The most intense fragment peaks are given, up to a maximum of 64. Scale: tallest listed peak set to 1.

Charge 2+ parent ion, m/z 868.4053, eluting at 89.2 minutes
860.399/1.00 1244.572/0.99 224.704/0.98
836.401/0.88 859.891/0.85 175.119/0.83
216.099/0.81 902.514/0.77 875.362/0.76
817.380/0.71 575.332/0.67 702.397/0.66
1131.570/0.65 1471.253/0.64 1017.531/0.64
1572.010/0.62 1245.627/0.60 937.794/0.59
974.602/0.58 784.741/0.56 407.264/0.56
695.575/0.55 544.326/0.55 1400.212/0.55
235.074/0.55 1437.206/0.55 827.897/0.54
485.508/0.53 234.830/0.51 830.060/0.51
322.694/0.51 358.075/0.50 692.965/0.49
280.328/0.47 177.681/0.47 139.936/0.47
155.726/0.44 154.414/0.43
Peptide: M[Oxidation]SQQNNDSISAHFIK
Confidence: 0.99
PTMs: oxidation on M1
Chemical formula: C72H114N22O26S
Error: -2.0 ppm
Matched intensity: 28%
Bonds covered: 8 of 14
Source protein: GH01576p (msk, Q86NK4)
Residues: 802-816
Interpreted peaks:
| m/z | ion |
|---|---|
| 407.264 | y3 |
| 544.326 | y4 |
| 702.397 | y6 |
| 902.514 | y8 |
| 1017.531 | y9 |
| 1131.570 | y10 |
| 1245.627 | y11 |
| 235.074 | b2 |
| 859.891 | prec-NH3++ |
| 860.399 | prec-NH3++ 13C |

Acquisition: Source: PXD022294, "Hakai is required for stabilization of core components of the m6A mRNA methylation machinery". The sample is from Drosophila melanogaster. Sample details: strain: S2R+; material: cells; genotype: control knockdown (lacZ dsRNA). The digest was prepared with trypsin. Instrument: Q Exactive Plus (fragmentation by HCD).